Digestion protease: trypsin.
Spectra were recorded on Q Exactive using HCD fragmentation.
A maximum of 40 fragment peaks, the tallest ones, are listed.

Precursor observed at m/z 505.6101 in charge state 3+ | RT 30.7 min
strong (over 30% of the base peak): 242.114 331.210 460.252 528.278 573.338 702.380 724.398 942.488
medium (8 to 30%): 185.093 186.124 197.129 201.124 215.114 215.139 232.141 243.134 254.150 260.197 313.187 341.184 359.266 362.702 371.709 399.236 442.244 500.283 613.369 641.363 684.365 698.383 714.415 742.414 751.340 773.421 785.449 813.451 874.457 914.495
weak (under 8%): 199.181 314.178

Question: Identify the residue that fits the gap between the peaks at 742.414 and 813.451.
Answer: Here the gap is 71.037, a match for alanine (A) with its residue mass of 71.037.

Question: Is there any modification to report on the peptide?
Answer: No modification to report.

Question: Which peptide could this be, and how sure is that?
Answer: RIEEITAEIEVGR
Conf.: 99%
Other contenders: -

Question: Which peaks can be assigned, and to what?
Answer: 528.278 = b4, 460.252 = y4, 573.338 = y5, 331.210 = y3, 724.398 = b6-H2O, 942.488 = b8, 702.380 = y6, 773.421 = y7, 641.363 = b5, 500.283 = a4, 914.495 = a8, 399.236 = b3, 742.414 = b6, 813.451 = b7, 613.369 = a5, 232.141 = y2, 215.139 = internal-IT, 243.134 = internal-IE, 785.449 = a7, 684.365 = y6-H2O, 197.129 = internal-IT-H2O, 362.702 = b6-H2O 2+, 442.244 = y4-H2O, 215.114 = y2-NH3, 714.415 = a6, 874.457 = y8, 371.709 = b6 2+